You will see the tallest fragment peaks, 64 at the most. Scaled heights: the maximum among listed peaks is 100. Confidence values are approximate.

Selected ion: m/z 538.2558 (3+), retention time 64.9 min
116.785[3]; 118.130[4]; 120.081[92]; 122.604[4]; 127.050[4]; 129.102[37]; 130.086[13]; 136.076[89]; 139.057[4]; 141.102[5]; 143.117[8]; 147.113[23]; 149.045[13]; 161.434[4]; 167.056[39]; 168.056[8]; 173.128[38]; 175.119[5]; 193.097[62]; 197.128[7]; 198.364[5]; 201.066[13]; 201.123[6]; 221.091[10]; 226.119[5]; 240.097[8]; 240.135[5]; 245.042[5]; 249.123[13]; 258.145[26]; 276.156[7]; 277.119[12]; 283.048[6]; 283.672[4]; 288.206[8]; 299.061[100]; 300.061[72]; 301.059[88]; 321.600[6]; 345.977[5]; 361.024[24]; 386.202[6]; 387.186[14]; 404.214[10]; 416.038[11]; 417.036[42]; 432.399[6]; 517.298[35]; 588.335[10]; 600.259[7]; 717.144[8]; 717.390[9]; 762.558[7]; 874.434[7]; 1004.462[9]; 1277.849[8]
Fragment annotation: immonium F at 120.081, y(1)-H2O at 129.102, y(1)-NH3 at 130.086, immonium Y at 136.076, y(1) at 147.113, a(2) at 193.097, b(2) at 221.091, y(2)-H2O at 258.145, y(2) at 276.156, y(3)-H2O at 386.202, y(3)-NH3 at 387.186, y(3) at 404.214, y(4) at 517.298, y(5) at 588.335
Shortlist:
1. GYFEIDGNEAIQEK [99%]
Monoisotopic mass: 1611.7417 Da
Precursor mass error: +2.4 ppm
Neutral mass: 1611.746 Da

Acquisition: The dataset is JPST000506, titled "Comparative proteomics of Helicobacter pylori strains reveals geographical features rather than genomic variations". The sample: organism: Helicobacter pylori. Proteins were digested with trypsin.